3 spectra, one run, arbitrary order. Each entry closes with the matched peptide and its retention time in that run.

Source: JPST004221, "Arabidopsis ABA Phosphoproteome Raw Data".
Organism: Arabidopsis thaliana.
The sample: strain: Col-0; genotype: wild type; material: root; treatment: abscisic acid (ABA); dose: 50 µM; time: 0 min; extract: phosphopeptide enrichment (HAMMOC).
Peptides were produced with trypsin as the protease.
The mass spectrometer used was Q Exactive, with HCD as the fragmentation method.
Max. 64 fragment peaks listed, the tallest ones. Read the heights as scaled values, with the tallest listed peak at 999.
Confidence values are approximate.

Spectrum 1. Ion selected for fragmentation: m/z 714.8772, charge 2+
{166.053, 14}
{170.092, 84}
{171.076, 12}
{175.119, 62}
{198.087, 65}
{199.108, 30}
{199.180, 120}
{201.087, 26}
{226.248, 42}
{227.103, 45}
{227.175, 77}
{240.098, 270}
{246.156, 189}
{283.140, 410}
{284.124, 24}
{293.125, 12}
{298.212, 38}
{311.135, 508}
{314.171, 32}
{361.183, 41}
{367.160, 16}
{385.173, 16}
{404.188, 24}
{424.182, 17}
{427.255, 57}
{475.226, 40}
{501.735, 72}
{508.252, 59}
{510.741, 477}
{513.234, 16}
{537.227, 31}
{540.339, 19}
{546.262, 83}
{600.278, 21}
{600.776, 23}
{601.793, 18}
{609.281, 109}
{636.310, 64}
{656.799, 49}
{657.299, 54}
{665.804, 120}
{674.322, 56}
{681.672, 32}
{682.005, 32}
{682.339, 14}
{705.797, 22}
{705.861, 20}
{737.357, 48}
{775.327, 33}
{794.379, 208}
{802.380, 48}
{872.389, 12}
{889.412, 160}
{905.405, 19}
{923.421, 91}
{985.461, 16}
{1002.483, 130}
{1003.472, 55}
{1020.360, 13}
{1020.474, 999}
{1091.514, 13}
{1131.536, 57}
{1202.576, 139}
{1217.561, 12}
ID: LIAELSQQAANDR - 99%
Assigned peaks:
{166.053, 14} "?"
{170.092, 84} "?"
{171.076, 12} "?"
{175.119, 62} "y1"
{198.087, 65} "?"
{199.108, 30} "?"
{199.180, 120} "a2"
{201.087, 26} "?"
{226.248, 42} "?"
{227.103, 45} "?"
{227.175, 77} "b2"
{240.098, 270} "?"
{246.156, 189} "?"
{283.140, 410} "?"
{284.124, 24} "?"
{293.125, 12} "?"
{298.212, 38} "b3"
{311.135, 508} "?"
{314.171, 32} "IAE internal"
{361.183, 41} "?"
{367.160, 16} "?"
{385.173, 16} "?"
{404.188, 24} "y3"
{424.182, 17} "?"
{427.255, 57} "b4"
{475.226, 40} "y4"
{501.735, 72} "?"
{508.252, 59} "?"
{510.741, 477} "?"
{513.234, 16} "?"
{537.227, 31} "?"
{540.339, 19} "b5"
{546.262, 83} "y5"
{600.278, 21} "?"
{600.776, 23} "?"
{601.793, 18} "y11++"
{609.281, 109} "?"
{636.310, 64} "?"
{656.799, 49} "?"
{657.299, 54} "y6-NH3"
{665.804, 120} "?"
{674.322, 56} "y6"
{681.672, 32} "?"
{682.005, 32} "?"
{682.339, 14} "?"
{705.797, 22} "?"
{705.861, 20} "?"
{737.357, 48} "?"
{775.327, 33} "?"
{794.379, 208} "?"
{802.380, 48} "y7"
{872.389, 12} "y8-NH3"
{889.412, 160} "y8"
{905.405, 19} "?"
{923.421, 91} "?"
{985.461, 16} "y9-NH3"
{1002.483, 130} "?"
{1003.472, 55} "?"
{1020.360, 13} "?"
{1020.474, 999} "?"
{1091.514, 13} "?"
{1131.536, 57} "y10"
{1202.576, 139} "y11"
{1217.561, 12} "?"
RT (min): 53.3

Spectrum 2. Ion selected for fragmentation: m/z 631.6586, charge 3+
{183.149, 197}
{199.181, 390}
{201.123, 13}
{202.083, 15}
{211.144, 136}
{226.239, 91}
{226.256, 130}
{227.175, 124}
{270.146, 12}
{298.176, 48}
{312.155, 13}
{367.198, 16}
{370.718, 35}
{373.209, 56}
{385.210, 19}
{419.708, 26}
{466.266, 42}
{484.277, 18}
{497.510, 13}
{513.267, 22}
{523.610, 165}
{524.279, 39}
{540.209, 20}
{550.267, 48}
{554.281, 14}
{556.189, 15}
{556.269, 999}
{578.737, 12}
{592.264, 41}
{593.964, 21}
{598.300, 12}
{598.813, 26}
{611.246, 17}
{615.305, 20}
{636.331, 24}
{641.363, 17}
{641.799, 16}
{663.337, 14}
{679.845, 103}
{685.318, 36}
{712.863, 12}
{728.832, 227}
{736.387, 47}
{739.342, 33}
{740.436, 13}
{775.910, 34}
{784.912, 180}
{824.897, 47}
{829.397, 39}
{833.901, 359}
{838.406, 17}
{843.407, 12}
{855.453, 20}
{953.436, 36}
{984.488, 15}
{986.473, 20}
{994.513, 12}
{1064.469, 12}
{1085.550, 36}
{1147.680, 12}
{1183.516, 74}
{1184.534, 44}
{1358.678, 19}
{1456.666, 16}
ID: LIPLSSVTEDVKAS[Phospho]PEK - 99%
Assigned peaks:
{183.149, 197} "IP-CO internal"
{199.181, 390} "a2"
{201.123, 13} "LS internal"
{202.083, 15} "?"
{211.144, 136} "IP internal"
{226.239, 91} "?"
{226.256, 130} "?"
{227.175, 124} "b2"
{270.146, 12} "?"
{298.176, 48} "PLS internal"
{312.155, 13} "?"
{367.198, 16} "?"
{370.718, 35} "y7-H3PO4++"
{373.209, 56} "y3"
{385.210, 19} "PLSS internal"
{419.708, 26} "y7++"
{466.266, 42} "?"
{484.277, 18} "PLSSV internal"
{497.510, 13} "?"
{513.267, 22} "y5-H3PO4"
{523.610, 165} "?"
{524.279, 39} "?"
{540.209, 20} "y4"
{550.267, 48} "?"
{554.281, 14} "?"
{556.189, 15} "?"
{556.269, 999} "y15+++"
{578.737, 12} "?"
{592.264, 41} "y10++"
{593.964, 21} "y16+++"
{598.300, 12} "?"
{598.813, 26} "?"
{611.246, 17} "y5"
{615.305, 20} "?"
{636.331, 24} "y12-H3PO4++"
{641.363, 17} "y6-H3PO4"
{641.799, 16} "y11++"
{663.337, 14} "?"
{679.845, 103} "y13-H3PO4++"
{685.318, 36} "y12++"
{712.863, 12} "?"
{728.832, 227} "y13++"
{736.387, 47} "y14-H3PO4++"
{739.342, 33} "y6"
{740.436, 13} "y7-H3PO4"
{775.910, 34} "?"
{784.912, 180} "y15-H3PO4++"
{824.897, 47} "y15-H2O++"
{829.397, 39} "?"
{833.901, 359} "y15++"
{838.406, 17} "y7"
{843.407, 12} "?"
{855.453, 20} "y8-H3PO4"
{953.436, 36} "y8"
{984.488, 15} "y9-H3PO4"
{986.473, 20} "?"
{994.513, 12} "?"
{1064.469, 12} "y9-H2O"
{1085.550, 36} "y10-H3PO4"
{1147.680, 12} "?"
{1183.516, 74} "y10"
{1184.534, 44} "?"
{1358.678, 19} "y13-H3PO4"
{1456.666, 16} "y13"
RT (min): 82.0

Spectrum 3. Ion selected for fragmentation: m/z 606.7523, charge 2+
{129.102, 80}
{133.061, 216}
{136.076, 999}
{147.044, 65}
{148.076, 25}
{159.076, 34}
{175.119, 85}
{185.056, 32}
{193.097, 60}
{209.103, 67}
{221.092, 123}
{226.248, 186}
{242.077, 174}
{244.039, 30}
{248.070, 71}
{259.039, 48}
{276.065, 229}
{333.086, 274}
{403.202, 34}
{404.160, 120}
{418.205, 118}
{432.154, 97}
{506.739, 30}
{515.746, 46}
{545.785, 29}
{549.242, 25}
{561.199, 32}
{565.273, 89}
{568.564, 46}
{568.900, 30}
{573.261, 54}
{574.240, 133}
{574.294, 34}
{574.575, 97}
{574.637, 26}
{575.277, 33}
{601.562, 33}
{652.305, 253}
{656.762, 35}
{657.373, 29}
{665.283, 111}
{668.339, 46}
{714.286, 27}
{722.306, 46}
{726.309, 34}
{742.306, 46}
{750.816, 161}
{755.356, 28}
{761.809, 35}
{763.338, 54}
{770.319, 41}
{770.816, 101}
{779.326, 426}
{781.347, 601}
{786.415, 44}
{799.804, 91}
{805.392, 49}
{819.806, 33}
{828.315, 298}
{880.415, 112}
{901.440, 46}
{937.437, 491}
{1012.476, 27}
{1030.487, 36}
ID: DC[Carbamidomethyl]GVESFGADR - 99%
Assigned peaks:
{129.102, 80} "?"
{133.061, 216} "?"
{136.076, 999} "?"
{147.044, 65} "?"
{148.076, 25} "?"
{159.076, 34} "?"
{175.119, 85} "y1"
{185.056, 32} "?"
{193.097, 60} "?"
{209.103, 67} "?"
{221.092, 123} "?"
{226.248, 186} "?"
{242.077, 174} "?"
{244.039, 30} "?"
{248.070, 71} "a2"
{259.039, 48} "?"
{276.065, 229} "b2"
{333.086, 274} "b3"
{403.202, 34} "?"
{404.160, 120} "a4"
{418.205, 118} "y4"
{432.154, 97} "b4"
{506.739, 30} "?"
{515.746, 46} "?"
{545.785, 29} "?"
{549.242, 25} "y10++"
{561.199, 32} "b5"
{565.273, 89} "y5"
{568.564, 46} "?"
{568.900, 30} "?"
{573.261, 54} "?"
{574.240, 133} "?"
{574.294, 34} "?"
{574.575, 97} "?"
{574.637, 26} "?"
{575.277, 33} "?"
{601.562, 33} "?"
{652.305, 253} "y6"
{656.762, 35} "?"
{657.373, 29} "?"
{665.283, 111} "?"
{668.339, 46} "?"
{714.286, 27} "?"
{722.306, 46} "?"
{726.309, 34} "?"
{742.306, 46} "?"
{750.816, 161} "?"
{755.356, 28} "?"
{761.809, 35} "?"
{763.338, 54} "y7-H2O"
{770.319, 41} "?"
{770.816, 101} "?"
{779.326, 426} "?"
{781.347, 601} "y7"
{786.415, 44} "?"
{799.804, 91} "?"
{805.392, 49} "?"
{819.806, 33} "?"
{828.315, 298} "?"
{880.415, 112} "y8"
{901.440, 46} "?"
{937.437, 491} "y9"
{1012.476, 27} "?"
{1030.487, 36} "?"
RT (min): 39.4